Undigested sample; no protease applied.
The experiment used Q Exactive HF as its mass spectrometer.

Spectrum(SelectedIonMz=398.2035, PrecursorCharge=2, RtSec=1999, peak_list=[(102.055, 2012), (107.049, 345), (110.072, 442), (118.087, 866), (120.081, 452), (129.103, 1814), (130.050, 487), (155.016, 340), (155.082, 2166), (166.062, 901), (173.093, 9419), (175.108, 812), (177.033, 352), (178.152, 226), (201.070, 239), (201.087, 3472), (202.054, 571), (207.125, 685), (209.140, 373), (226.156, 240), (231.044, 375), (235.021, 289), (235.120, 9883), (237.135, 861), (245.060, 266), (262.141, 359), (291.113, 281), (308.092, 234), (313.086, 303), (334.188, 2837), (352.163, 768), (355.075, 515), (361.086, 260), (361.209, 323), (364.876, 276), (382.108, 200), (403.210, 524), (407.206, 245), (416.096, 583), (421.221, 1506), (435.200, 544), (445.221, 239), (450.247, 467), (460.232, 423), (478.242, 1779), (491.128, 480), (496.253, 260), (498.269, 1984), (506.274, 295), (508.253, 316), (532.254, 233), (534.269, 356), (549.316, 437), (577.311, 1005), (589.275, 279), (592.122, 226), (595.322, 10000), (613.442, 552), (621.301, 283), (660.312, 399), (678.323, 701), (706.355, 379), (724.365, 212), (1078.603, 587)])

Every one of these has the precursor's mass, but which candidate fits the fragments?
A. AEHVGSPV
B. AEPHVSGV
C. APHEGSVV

Option B: AEPHVSGV. Totals of matched b and y ions: 5 for A, 12 for B and 5 for C.

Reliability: very strong
Labelled peaks: 118.087 (y1) | 175.108 (y2) | 262.141 (y3) | 361.209 (y4) | 498.269 (y5) | 595.322 (y6) | 724.365 (y7) | 201.087 (b2) | 435.200 (b4) | 534.269 (b5) | 621.301 (b6) | 678.323 (b7) | 577.311 (y6-H2O) | 706.355 (y7-H2O) | 660.312 (b7-H2O) | 173.093 (a2) | 407.206 (a4) | 506.274 (a5) | 207.125 (int PH-CO) | 209.140 (int HV-CO) | 235.120 (int PH) | 237.135 (int HV) | 334.188 (int PHV) | 421.221 (int PHVS) | 478.242 (int PHVSG) | 102.055 (immonium E) | 110.072 (immonium H)